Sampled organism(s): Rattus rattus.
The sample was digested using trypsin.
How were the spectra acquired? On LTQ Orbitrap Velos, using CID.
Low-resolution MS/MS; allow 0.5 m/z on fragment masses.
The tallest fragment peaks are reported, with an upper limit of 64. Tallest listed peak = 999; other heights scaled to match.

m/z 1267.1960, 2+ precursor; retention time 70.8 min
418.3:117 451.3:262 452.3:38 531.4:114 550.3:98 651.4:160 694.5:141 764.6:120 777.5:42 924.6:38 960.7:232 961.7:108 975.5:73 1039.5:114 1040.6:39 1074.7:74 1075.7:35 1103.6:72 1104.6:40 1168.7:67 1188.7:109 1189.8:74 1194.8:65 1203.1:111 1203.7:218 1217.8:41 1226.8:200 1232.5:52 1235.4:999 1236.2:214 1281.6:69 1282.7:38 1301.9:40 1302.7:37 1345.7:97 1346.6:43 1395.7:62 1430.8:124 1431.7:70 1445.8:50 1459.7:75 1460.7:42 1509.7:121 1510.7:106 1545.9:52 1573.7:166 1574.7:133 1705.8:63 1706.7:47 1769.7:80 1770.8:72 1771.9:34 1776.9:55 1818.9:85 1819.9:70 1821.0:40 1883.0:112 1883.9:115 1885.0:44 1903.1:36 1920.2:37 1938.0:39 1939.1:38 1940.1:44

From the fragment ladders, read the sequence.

Neutral mass 2532.377 Da (precursor m/z 1267.1960, 2+).

Take water plus a proton (19.018) as the start and read the y series from the C-terminus:
y1 451.3: +432.3 = K(+304.21)
y2 550.3: +99.0 = V
y3 651.4: +101.1 = T
y(n) 960.7: +309.3 = a gap (residues unknown)
y(n) 1074.7: +114.0 = N
y(n) 1188.7: +114.0 = N
y(n) 1301.9: +113.2 = L/I
y(n) 1430.8: +128.9 = E
y(n) 1545.9: +115.1 = D
Spacing between the final y ion and MH+: 987.5 = a gap (residues unknown)

b series, reading in from the N-terminus, initial value a proton (1.007):
b1 418.3: +417.3 = L/I with the terminal +304.21
b2 531.4: +113.1 = L/I
b3 694.5: +163.1 = Y
b(n) 1103.6: +409.1 = a gap (residues unknown)
b(n) 1232.5: +128.9 = E
b(n) 1345.7: +113.2 = L/I
b(n) 1459.7: +114.0 = N
b(n) 1573.7: +114.0 = N
b(n) 1883.0: +309.3 = a gap (residues unknown)
What remains between the final b ion and the whole peptide (MH+, less water)? 632.4 = a gap (residues unknown)

The complement of y 1545.9 lies 294.0 from b 694.5: possibly F + F, or F + M(+15.99), or M + Y, or M(+15.99) + M(+15.99) (order not shown)

Result: [iTRAQ8plex]-LLY<294.0>DELNN<309.3>TVK[iTRAQ8plex], incomplete where a mass is shown. L = Leu or Ile.

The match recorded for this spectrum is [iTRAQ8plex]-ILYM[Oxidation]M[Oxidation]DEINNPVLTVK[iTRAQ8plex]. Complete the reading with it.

M[Oxidation]M[Oxidation] accounts for the 294.0 gap (calc. 294.071).
PVL accounts for the 309.3 gap (calc. 309.205).
Total: 2532.379 Da calculated, 2532.377 Da from the precursor.

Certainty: 0.99
Peak identities:
mz,ion
418.3,b1
451.3,y1
452.3,y1+i
531.4,b2
550.3,y2
651.4,y3
694.5,b3
764.6,y4 or y11-18(2+)
960.7,y6
961.7,y6+i
1074.7,y7
1075.7,y7+i
1103.6,b6
1104.6,b6+i
1188.7,y8
1189.8,y8+i
1232.5,b7
1301.9,y9
1302.7,y9+i
1345.7,b8
1346.6,b8+i
1430.8,y10
1459.7,b9
1460.7,b9+i
1545.9,y11
1573.7,b10
1574.7,b10+i
1883.0,b13
1883.9,b13+i